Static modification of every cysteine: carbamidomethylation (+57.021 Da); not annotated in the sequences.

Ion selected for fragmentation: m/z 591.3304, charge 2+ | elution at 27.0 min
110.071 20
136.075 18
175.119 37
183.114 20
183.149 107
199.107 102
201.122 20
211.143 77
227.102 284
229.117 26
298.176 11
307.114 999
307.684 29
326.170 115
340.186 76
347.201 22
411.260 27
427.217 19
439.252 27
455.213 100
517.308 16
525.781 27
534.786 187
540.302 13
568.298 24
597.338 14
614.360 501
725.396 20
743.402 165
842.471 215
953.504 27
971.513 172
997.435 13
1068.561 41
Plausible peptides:
  LPEVEPGLTAR (prob. 0.99)
Modifications: none | Elemental formula: C52H88N14O17 | Monoisotopic mass: 1180.6452 Da | Intensity explained: 69% | From protein: Syndecan-1 (SDC1, P18827) | Species: Homo sapiens | Order not shown by the fragments: G7-L8, T9-A10
Ion assignments: 175.119 is y1+; 183.149 is a2+; 199.107 is internal-PE-CO; 201.122 is internal-EV-CO; 211.143 is b2+; 227.102 is internal-PE; 229.117 is internal-EV; 307.684 is y6++; 326.170 is internal-PEV; 340.186 is b3+; 347.201 is y3+; 411.260 is a4+; 439.252 is b4+; 455.213 is internal-PEVE; 517.308 is y5+; 525.781 is y10-H2O++; 534.786 is y10++; 540.302 is a5+; 568.298 is b5+; 597.338 is y6-NH3+; 614.360 is y6+; 725.396 is y7-H2O+; 743.402 is y7+; 842.471 is y8+; 953.504 is y9-H2O+; 971.513 is y9+; 1068.561 is y10+

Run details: The sample was obtained from Homo sapiens. Which fragmentation method? HCD.